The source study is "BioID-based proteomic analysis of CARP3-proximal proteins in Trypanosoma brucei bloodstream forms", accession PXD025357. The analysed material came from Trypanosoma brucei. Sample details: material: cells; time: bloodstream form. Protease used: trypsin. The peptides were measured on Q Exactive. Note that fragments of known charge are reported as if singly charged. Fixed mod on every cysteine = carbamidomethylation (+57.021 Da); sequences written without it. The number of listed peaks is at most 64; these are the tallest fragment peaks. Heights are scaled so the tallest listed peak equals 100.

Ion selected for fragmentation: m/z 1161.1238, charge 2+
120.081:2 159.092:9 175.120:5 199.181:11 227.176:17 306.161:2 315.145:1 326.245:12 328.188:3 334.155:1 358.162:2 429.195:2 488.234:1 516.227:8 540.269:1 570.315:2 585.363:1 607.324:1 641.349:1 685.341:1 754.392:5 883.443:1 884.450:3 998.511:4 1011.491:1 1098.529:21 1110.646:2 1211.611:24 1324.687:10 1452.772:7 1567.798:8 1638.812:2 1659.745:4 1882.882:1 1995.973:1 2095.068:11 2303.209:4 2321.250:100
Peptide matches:
* IIVLDEADKLLSQEFTSLMR (confidence 99%)
PTMs: none; Molecular formula: C103H173N25O33S; Precursor error: -0.8 ppm; Explained intensity: 86%; Bonds covered: 14 of 19; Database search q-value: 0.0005; Protein match: Probable eukaryotic initiation factor 4A (Tb10.70.3290, Q38BK1); Position in protein: 177-196; Species: Trypanosoma brucei; Measured neutral mass: 2320.233 Da
Annotated peaks: immonium F 120.081; y1 175.120; a2 199.181; b2 227.176; y2 306.161; b3 326.245; VLD internal 328.188; LDE internal 358.162; y5 607.324; y6 754.392; y7 883.443; y15++ 884.450; y17++ 998.511; y8 1011.491; y9 1098.529; b10 1110.646; y10 1211.611; y11 1324.687; y12 1452.772; y13 1567.798; y17 1995.973; y18 2095.068; precursor 2321.250